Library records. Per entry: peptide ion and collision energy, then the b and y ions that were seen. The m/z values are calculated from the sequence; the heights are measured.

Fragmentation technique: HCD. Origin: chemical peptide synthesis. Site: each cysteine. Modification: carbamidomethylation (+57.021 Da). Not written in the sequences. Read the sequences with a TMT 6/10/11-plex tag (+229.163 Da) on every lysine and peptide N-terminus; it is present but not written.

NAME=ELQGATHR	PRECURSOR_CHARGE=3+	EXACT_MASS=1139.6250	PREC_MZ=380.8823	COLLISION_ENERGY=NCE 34
mass  int  ion
156.59  12  y2^2
175.12  67  y1
207.12  13  y3^2
271.15  7  y5^2
312.18  38  y2
359.21  100  b1
413.23  60  y3
472.30  86  b2
484.26  23  y4
541.28  82  y5
600.36  8  b3
657.38  26  b4
728.41  4  b5
$$$$

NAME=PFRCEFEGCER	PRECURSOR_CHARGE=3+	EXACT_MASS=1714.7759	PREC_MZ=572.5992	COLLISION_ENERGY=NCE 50
mass  int  ion
175.12  100  y1
304.16  12  y2
315.70  11  b3^2
327.22  4  b1
395.72  3  b4^2
460.24  18  b5^2
464.19  6  y3
474.29  26  b2
521.21  43  y4
533.77  3  b6^2
598.29  4  b7^2
626.80  3  b8^2
630.39  8  b3
650.26  15  y5
797.32  15  y6
919.47  3  b5
926.37  6  y7
1086.40  9  y8
$$$$

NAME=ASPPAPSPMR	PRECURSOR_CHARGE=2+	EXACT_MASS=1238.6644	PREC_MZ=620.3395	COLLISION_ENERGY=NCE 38
mass  int  ion
175.12  55  y1
294.15  3  y5^2
301.21  76  b1
378.20  2  y7^2
388.24  100  b2
403.21  12  y3
426.72  15  y8^2
485.29  6  b3
490.24  2  y4
582.34  3  b4
587.30  18  y5
653.38  56  b5
658.33  6  y6
755.39  22  y7
837.47  21  b7
852.44  63  y8
939.47  28  y9
1065.56  8  b9
$$$$